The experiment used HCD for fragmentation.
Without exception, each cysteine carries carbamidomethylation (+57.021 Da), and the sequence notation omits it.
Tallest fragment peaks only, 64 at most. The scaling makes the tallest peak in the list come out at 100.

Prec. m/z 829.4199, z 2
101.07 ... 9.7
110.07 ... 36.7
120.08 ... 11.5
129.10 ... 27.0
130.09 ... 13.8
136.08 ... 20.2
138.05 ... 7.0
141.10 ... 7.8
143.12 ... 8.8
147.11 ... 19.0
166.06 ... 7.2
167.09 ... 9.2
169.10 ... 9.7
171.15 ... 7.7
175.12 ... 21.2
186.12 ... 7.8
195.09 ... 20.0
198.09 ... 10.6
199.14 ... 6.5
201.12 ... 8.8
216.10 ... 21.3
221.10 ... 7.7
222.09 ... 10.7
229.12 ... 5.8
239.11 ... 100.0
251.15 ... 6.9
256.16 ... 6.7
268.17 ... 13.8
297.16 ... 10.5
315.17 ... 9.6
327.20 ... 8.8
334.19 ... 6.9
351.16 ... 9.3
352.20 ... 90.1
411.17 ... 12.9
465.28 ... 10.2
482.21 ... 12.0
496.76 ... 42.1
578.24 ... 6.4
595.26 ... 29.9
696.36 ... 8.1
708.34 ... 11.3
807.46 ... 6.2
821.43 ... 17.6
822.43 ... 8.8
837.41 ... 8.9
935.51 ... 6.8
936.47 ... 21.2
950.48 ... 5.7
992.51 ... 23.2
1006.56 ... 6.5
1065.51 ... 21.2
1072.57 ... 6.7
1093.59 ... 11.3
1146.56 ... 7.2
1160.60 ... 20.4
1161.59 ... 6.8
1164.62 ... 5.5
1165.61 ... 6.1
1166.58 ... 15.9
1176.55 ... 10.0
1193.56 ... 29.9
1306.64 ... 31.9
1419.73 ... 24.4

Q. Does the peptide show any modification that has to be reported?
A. No modification to report.

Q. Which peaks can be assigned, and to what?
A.
imm(Q): 101.07
imm(H): 110.07
imm(Y): 136.08
y1: 175.12
int. DI-28: 201.12
b2-18: 221.10
int. DI: 229.12
b2: 239.11
int. HL: 251.15
b3-18: 334.19
b3: 352.20
b4: 465.28
y4-17: 578.24
y4: 595.26
y5: 708.34
y6: 821.43
b7: 837.41
y9: 1193.56
y10: 1306.64
y11: 1419.73

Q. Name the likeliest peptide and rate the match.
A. THLIQEDILPYCR
Confidence: 99%
Alternative assignments: none in contention

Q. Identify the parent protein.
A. Roundabout homolog 1 (ROBO1, Q9Y6N7), residues 1577 to 1589.

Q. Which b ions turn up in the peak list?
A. b2, b3, b4 and b7.